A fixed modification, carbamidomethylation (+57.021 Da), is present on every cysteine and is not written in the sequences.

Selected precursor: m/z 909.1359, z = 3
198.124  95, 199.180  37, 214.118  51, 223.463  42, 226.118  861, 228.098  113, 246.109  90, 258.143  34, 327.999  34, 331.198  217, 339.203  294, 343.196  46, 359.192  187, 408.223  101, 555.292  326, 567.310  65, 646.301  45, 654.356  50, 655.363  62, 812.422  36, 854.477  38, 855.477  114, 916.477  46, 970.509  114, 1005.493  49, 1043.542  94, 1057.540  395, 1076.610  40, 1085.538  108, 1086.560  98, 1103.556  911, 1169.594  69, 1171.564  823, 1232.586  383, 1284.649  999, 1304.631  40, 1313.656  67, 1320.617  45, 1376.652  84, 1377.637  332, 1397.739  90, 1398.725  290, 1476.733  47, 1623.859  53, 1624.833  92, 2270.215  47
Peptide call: TSGIVTDKDSVPQIIDSDTVVFGGFK
Confidence: fairly confident
PTMs: none; Calculated monoisotopic mass: 2724.3858 Da; Explained intensity: 65%; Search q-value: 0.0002; Neutral mass: 2724.386 Da
Peak annotations:
198.124,internal PQ-CO
226.118,internal PQ
228.098,b3-H2O
246.109,b3
258.143,internal SGI
331.198,a4
339.203,internal PQI
359.192,b4
408.223,y4
555.292,y5
567.310,internal PQIID
654.356,y6
854.477,y8
1085.538,b11-H2O
1103.556,b11
1171.564,y11
1284.649,y12
1397.739,y13

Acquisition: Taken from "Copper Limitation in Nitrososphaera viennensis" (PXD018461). Species: Nitrososphaera viennensis EN76. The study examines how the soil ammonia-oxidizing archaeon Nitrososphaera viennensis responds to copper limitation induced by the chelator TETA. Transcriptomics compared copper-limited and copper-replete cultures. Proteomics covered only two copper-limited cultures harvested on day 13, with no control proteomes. Digestion: trypsin. Acquisition was done on Q Exactive Plus. Processing: isotope clusters collapsed and converted to charge 1; other peaks left as measured.